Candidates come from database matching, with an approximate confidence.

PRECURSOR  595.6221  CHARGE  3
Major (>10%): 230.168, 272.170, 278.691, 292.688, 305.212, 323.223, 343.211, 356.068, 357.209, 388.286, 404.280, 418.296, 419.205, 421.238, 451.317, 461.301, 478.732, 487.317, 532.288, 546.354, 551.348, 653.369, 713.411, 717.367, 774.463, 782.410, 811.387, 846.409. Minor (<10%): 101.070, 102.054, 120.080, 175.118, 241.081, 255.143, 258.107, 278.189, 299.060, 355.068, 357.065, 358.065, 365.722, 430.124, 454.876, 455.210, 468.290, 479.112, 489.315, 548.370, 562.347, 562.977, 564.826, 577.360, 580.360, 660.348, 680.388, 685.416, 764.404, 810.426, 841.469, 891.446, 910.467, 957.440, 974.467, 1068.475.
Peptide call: (+304.21)-LS(+79.97)PEQEGQLM(+15.99)PR 0.99
Mods: a TMTpro tag on the N-terminus, phosphorylation on S2 and oxidation on M10
Formula: C66[13C]7H123N18[15N]2O27PS
Mass error: -3.1 ppm
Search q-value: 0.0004
Residues the ladder does not order: S2-E4
Matched peaks:
y1	175.118
y2	272.170
y3	419.205
y4	532.288
y5	660.348
y6	717.367
y7	846.409
y8	974.467
b1	418.296
b4	811.387
y2-NH3	255.143
y4-CH4SO	468.290
y6-CH4SO	653.369
y7-CH4SO	782.410
y8-CH4SO	910.467
y8-NH3	957.440
y8-H2O++	478.732
b2-H3PO4	487.317
b4-H3PO4	713.411
b5-H3PO4	841.469
imm Q	101.070
imm E	102.054
intact tag	305.212

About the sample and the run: Enzyme used for proteolysis: trypsin. Ion dissociation was performed by HCD.